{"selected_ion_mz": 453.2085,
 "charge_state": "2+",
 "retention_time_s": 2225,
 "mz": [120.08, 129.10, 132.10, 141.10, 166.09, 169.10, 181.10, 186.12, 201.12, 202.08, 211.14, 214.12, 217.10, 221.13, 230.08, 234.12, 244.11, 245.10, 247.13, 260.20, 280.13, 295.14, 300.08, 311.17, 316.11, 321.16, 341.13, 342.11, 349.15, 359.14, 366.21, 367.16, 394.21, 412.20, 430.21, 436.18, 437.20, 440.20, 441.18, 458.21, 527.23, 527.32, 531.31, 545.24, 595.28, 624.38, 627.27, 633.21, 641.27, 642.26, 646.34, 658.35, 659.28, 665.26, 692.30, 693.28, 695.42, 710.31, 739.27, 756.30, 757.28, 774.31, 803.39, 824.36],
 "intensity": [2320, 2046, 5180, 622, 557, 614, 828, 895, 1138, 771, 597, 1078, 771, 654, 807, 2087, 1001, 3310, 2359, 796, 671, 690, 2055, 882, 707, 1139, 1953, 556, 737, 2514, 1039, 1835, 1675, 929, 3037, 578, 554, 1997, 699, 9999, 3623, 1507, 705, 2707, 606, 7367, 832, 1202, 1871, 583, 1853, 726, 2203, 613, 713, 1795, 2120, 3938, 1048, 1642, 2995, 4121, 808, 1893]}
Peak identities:
m/z 132.10: y1
m/z 181.10: b2-CH4SO
m/z 186.12: int. NV-CO
m/z 202.08: int. SN
m/z 214.12: int. NV
m/z 217.10: a2
m/z 230.08: int. ND
m/z 245.10: b2
m/z 247.13: y2
m/z 295.14: b3-CH4SO
m/z 311.17: int. PNV
m/z 341.13: b3-H2O
m/z 342.11: b3-NH3
m/z 359.14: b3
m/z 394.21: b4-CH4SO
m/z 430.21: a4
m/z 440.20: b4-H2O
m/z 441.18: b4-NH3
m/z 458.21: b4
m/z 527.23: b5-H2O
m/z 545.24: b5
m/z 595.28: b6-CH4SO
m/z 627.27: int. PNVSND
m/z 641.27: b6-H2O
m/z 642.26: b6-NH3
m/z 659.28: b6
m/z 710.31: b7-CH4SO
m/z 756.30: b7-H2O
m/z 757.28: b7-NH3
m/z 774.31: b7
ID: M(ox)PNVSNDL (very strong)
Mods: oxidation on M1
Neutral mass: 904.402 Da

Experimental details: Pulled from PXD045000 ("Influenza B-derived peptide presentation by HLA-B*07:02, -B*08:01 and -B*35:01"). Source organism: Homo sapiens. Sample conditions: strain: C1R.B*35:01; material: B-lymphoblastoid cells; genotype: transfected with HLA-B*35:01; treatment: uninfected; extract: HLA class I peptides immunopurified with W6/32 antibody; fraction: pool 5. Sample preparation did not include digestion with a protease. Mass spectrometer used: Q Exactive.